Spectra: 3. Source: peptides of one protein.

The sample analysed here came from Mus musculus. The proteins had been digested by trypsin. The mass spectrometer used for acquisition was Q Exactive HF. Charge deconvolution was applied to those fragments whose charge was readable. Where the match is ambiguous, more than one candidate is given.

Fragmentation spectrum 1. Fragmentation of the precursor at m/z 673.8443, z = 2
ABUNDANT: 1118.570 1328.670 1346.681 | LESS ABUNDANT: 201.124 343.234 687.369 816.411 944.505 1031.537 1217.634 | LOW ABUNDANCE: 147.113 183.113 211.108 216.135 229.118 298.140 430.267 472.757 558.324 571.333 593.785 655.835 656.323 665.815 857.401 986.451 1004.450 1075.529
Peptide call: EVSSKEEQSPVK [99%]
Annotated peaks:
y1	147.113
a2	201.124
b2-H2O	211.108
internal-SK	216.135
b2	229.118
b3-H2O	298.140
y3	343.234
y4	430.267
y8++	472.757
y5	558.324
y6	687.369
y7	816.411
y8	944.505
b9-H2O	986.451
b9	1004.450
y9	1031.537
y10	1118.570
y11	1217.634
prec	1346.681

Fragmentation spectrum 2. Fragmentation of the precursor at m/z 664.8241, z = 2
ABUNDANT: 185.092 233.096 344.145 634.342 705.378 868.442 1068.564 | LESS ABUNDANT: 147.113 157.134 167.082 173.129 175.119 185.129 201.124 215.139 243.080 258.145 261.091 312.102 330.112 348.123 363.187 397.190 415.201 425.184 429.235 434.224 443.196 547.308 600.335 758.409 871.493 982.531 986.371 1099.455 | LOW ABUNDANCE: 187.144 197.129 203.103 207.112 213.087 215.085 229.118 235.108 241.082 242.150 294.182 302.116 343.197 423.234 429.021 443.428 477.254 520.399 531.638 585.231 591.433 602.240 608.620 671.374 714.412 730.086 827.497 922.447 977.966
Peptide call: EMSLYASLASEK [99%]
Annotated peaks:
y1	147.113
internal-LA-CO	157.134
internal-SL-CO	173.129
internal-LA	185.129
internal-SL	201.124
internal-YA-CO	207.112
a2	233.096
internal-YA	235.108
b2-H2O	243.080
y2-H2O	258.145
b2	261.091
b3-H2O	330.112
internal-ASLA	343.197
b3	348.123
y3	363.187
y4	434.224
b4-H2O	443.196
y5	547.308
y6	634.342
y7	705.378
y8	868.442
y10	1068.564

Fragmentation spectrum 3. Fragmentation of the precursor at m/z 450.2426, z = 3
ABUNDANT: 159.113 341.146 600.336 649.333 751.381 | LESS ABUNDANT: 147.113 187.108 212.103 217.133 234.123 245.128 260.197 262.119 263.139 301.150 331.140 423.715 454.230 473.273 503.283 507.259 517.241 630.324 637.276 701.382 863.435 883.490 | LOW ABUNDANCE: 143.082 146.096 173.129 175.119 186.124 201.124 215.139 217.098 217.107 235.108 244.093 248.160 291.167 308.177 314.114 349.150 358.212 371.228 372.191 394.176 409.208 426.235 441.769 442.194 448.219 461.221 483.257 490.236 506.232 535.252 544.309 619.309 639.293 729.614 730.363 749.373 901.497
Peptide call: SVNFSLTPNEIK [99%]
Annotated peaks:
y1	147.113
a2	159.113
internal-SL-CO	173.129
b2	187.108
internal-SL	201.124
internal-PN	212.103
internal-LT	215.139
internal-FS-H2O	217.098
internal-NF-CO	234.123
internal-FS	235.108
internal-NE	244.093
y2	260.197
internal-NF	262.119
b3	301.150
internal-NFS-H2O	331.140
internal-PNE	341.146
internal-NFS	349.150
y3-H2O	371.228
internal-LTPN	426.235
internal-TPNE	442.194
b4	448.219
internal-PNEI	454.230
y4	503.283
a5	507.259
b5-H2O	517.241
b5	535.252
y5	600.336
b6-H2O	630.324
y6	701.382
y8-H2O	883.490
y8	901.497

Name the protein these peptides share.
Microtubule-associated protein 1B (Map1b, P14873).